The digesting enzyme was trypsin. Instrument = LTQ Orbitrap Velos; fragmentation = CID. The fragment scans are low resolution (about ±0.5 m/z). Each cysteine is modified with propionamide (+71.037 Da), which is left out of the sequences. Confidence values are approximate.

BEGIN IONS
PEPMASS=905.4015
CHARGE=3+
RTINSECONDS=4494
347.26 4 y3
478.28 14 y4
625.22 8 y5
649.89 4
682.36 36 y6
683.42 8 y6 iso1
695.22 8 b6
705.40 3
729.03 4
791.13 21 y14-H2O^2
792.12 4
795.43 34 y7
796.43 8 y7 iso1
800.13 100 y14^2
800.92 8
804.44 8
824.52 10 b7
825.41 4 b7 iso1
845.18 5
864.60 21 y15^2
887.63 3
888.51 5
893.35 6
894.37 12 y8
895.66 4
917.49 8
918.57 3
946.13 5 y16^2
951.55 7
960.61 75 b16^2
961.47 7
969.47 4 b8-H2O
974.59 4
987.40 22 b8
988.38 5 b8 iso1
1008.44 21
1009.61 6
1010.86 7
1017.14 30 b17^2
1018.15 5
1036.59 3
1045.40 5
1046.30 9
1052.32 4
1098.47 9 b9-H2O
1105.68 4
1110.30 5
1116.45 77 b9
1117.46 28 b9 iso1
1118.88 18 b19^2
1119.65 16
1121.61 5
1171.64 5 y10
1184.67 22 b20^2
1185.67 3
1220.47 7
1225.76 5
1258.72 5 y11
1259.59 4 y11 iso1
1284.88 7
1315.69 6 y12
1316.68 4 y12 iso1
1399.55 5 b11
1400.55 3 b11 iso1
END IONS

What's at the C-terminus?
K, that is, lysine.

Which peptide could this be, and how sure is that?
VM(ox)ADDFEYEPWGSYNVIGFMAEK
Confidence in the match: 99%

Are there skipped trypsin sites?
None were missed.

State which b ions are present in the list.
b6, b7, b8, b9, b11, b16, b17, b19 and b20.

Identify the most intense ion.
The annotation at m/z 800.13 is y14^2, which stands for the last 14 residues (PWGSYNVIGFMAEK), charge 2+.

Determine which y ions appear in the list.
y3, y4, y5, y6, y7, y8, y10, y11, y12, y14, y15 and y16.